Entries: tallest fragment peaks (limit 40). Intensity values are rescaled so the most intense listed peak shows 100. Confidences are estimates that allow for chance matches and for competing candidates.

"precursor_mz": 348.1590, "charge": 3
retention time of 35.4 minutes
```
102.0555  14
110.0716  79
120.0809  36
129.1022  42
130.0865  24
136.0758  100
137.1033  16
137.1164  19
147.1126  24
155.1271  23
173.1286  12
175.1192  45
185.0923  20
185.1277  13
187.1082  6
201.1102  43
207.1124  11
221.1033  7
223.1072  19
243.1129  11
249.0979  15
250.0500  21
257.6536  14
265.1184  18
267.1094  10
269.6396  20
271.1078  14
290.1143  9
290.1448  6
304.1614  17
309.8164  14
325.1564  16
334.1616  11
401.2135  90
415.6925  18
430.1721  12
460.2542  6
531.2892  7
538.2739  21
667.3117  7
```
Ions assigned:
175.1192 → y1 +R
304.1614 → y2 +E
401.2135 → y3 +P
201.1102 → y3^2
538.2739 → y4 +H
269.6396 → y4^2
667.3117 → y5 +E
334.1616 → y5^2
415.6925 → y6^2 +Y
309.8164 → y7^3 +P
325.1564 → y5-H2O^2
185.0923 → a2
249.0979 → int EH-H2O
267.1094 → int EH
430.1721 → int YEH
102.0555 → immonium E
110.0716 → immonium H
136.0758 → immonium Y
Putative peptide: DPYEHPER [0.99]
Modifications: none
Elemental formula: C45H63N13O16
Calculated mass: 1041.4516 Da
Mass error: +3.4 ppm
Matched intensity: 61%
Bonds covered: 7 of 7
Species: Homo sapiens
Order not fixed by the main ion series: none

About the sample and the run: Taxon: Homo sapiens. Conditions of this sample: material: formalin-fixed paraffin-embedded tumor tissue; clinical group: diffuse large B-cell lymphoma; mixed: patient tumor and super-SILAC cell line standard; extract: tryptic peptides, strong anion exchange fractionation. The digestion used trypsin. Ion dissociation was performed by HCD.